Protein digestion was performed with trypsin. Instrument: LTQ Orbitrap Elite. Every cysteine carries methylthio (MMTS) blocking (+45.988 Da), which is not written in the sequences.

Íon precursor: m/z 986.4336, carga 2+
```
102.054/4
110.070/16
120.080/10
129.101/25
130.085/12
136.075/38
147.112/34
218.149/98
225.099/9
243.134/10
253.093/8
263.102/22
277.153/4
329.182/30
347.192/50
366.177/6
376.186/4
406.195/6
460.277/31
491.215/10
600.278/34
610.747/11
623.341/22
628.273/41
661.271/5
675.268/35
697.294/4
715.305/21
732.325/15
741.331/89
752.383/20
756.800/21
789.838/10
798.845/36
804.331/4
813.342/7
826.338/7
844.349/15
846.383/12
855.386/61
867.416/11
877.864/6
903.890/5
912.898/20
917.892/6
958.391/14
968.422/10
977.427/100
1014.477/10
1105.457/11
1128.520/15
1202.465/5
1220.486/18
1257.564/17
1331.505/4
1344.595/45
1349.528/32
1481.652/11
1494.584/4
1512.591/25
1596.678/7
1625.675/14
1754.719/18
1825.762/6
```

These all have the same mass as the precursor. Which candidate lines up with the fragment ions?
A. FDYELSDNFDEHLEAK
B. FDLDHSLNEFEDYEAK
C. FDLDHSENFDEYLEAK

Choice C, FDLDHSENFDEYLEAK. Matched b and y ions by option: 14 for A, 21 for B and 36 for C.

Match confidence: secure
Fragment matches:
  977.43 parent-H2O^2
  218.15 y(2)
  741.33 y(12)^2
  855.39 y(14)^2
  347.19 y(3)
  1344.60 y(11)
  628.27 b(5)
  136.08 Y immonium
  798.85 y(13)^2
  675.27 b(11)^2
  600.28 a(5)
  147.11 y(1)
  1349.53 b(11)
  460.28 y(4)
  329.18 y(3)-H2O
  1512.59 b(12)
  129.10 y(1)-H2O
  263.10 b(2)
  623.34 y(5)
  715.31 b(6)
  756.80 b(12)^2
  912.90 y(15)^2
  752.38 y(6)
  1220.49 b(10)
  1754.72 b(14)
  1257.56 y(10)
  110.07 H immonium
  844.35 b(7)
  1128.52 y(9)
  732.33 y(12)-H2O^2
  958.39 b(8)
  1625.68 b(13)
  846.38 y(14)-H2O^2
  130.09 y(1)-NH3
  867.42 y(7)
  610.75 b(10)^2
  1105.46 b(9)
  1481.65 y(12)
  491.22 b(4)
  243.13 internal LE
  1014.48 y(8)
  120.08 F immonium
  789.84 y(13)-H2O^2
  225.10 internal HS
  253.09 internal DH
  813.34 b(13)^2
  826.34 b(7)-H2O
  1596.68 y(13)
  406.20 internal EYL
  1825.76 b(15)
  877.86 b(14)^2
  366.18 internal LDH
  1202.47 b(10)-H2O
  903.89 y(15)-H2O^2
  277.15 internal YL
  376.19 b(3)
  697.29 b(6)-H2O
  804.33 b(13)-H2O^2
  1494.58 b(12)-H2O
  102.05 E immonium